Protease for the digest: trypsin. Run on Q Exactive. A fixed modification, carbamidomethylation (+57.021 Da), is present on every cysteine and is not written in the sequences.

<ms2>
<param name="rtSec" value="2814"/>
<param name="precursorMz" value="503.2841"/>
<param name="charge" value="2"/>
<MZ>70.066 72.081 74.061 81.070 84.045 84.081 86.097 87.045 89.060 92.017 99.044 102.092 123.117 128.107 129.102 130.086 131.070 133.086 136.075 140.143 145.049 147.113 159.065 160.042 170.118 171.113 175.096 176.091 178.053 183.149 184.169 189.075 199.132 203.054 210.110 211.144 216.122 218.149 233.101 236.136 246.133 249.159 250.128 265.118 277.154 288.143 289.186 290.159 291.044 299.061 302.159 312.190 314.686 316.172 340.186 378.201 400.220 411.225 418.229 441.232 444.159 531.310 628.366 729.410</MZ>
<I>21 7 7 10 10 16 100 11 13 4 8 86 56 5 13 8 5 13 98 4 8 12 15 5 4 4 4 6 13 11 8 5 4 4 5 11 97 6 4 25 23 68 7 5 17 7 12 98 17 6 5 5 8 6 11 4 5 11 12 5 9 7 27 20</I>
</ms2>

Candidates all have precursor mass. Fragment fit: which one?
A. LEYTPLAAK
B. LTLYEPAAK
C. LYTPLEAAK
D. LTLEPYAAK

Candidate C, LYTPLEAAK.

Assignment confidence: high, 99%
Peak assignments:
  70.066 imm(P)
  74.061 imm(T)
  84.045 imm(E-18)
  84.081 imm(K-17)
  86.097 imm(L/I)
  129.102 y1-18
  130.086 y1-17
  136.075 imm(Y)
  147.113 y1
  218.149 y2
  249.159 a2
  277.154 b2
  289.186 y3
  312.190 internal-TPL
  314.686 y6^2+
  340.186 internal-PLE
  378.201 b3
  400.220 y4-18
  411.225 internal-PLEA
  418.229 y4
  441.232 internal-TPLE
  531.310 y5
  628.366 y6
  729.410 y7